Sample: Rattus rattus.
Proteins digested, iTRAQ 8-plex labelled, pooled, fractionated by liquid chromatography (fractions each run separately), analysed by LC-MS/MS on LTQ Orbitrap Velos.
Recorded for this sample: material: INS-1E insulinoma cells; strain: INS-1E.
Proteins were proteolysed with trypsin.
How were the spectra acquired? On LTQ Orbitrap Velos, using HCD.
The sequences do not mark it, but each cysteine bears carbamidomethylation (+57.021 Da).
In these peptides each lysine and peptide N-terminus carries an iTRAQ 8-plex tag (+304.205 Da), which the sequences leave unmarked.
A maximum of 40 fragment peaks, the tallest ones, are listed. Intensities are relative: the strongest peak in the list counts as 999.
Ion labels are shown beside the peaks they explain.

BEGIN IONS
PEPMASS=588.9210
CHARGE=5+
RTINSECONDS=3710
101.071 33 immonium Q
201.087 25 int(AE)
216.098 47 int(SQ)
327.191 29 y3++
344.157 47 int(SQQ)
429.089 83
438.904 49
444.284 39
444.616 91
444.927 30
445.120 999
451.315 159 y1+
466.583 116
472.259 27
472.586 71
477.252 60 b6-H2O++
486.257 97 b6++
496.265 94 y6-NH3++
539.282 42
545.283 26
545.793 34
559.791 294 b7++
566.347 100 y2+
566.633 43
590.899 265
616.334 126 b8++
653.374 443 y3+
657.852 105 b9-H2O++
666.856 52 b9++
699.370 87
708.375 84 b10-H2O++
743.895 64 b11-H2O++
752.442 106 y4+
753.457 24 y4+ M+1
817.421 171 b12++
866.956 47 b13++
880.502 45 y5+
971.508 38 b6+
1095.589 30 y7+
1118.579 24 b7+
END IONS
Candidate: HIN(deam)DSVFLTTAEVISQQVSDK (90%)
Calculated monoisotopic mass: 2939.5701 Da
Precursor error: -0.5 ppm
Share of listed intensity explained: 54%
Protein match: NADP-dependent malic enzyme (Me1, P13697)
Location: 472-492
Measured neutral mass: 2939.569 Da
Order taken from the database: H1-V6, T10-E12, S15-Q16